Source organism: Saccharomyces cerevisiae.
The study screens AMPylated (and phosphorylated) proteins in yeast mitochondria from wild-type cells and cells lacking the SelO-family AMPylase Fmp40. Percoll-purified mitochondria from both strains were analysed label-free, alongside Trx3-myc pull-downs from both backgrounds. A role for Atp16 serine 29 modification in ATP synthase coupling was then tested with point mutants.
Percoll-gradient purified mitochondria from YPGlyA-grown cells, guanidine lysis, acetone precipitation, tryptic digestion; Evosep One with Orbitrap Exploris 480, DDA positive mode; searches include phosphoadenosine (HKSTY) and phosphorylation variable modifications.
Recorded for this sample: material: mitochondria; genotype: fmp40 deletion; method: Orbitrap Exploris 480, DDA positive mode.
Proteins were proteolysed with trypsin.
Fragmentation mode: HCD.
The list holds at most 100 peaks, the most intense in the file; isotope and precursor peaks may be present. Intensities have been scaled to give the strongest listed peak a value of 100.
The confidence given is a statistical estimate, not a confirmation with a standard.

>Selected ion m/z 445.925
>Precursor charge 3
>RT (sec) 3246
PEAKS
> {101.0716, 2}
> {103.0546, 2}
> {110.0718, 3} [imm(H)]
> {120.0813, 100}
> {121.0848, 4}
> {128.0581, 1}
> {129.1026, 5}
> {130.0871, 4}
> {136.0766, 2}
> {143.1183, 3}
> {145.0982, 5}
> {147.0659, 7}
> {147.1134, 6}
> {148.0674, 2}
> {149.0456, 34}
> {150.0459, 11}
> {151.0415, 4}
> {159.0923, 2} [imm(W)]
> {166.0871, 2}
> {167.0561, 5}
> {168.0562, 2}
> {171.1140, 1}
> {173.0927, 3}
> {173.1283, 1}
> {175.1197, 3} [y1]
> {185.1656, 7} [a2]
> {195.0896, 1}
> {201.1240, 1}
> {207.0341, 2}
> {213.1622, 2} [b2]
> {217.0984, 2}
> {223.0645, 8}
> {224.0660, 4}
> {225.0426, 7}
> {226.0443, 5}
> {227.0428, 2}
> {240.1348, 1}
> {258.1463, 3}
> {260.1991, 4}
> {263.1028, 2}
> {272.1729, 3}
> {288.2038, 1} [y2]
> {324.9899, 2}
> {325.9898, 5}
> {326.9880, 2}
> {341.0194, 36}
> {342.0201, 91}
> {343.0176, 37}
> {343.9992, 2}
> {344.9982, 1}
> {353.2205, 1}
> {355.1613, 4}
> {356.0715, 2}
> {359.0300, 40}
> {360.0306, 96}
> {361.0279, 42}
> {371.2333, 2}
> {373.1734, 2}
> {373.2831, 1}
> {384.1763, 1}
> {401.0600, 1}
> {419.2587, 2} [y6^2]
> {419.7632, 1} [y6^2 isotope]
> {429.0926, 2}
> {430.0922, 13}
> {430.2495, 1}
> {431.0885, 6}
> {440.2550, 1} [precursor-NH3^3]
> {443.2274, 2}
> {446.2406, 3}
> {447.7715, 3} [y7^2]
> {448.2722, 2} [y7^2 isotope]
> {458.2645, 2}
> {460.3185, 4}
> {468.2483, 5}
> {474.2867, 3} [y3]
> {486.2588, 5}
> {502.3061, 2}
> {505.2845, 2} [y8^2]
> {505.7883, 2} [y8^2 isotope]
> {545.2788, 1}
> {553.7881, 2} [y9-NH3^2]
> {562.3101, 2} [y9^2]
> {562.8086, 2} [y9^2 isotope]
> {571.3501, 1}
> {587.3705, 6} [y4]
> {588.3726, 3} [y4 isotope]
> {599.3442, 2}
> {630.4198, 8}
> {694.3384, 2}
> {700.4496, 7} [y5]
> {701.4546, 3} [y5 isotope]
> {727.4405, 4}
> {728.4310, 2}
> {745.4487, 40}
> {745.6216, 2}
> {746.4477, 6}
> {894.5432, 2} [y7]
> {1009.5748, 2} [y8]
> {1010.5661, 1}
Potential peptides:
  IVNN[Deamidated]GHLLWIR | 90%
Mods: deamidation on N4 | Molecular formula: C62H98N18O15 | Calculated monoisotopic mass: 1334.7459 Da | Cleavages seen: 9 of 10 | Source protein: ATPase synthesis protein 25, mitochondrial (ATP25, Q03153) | Protein positions: 563-573 | Taxon: Saccharomyces cerevisiae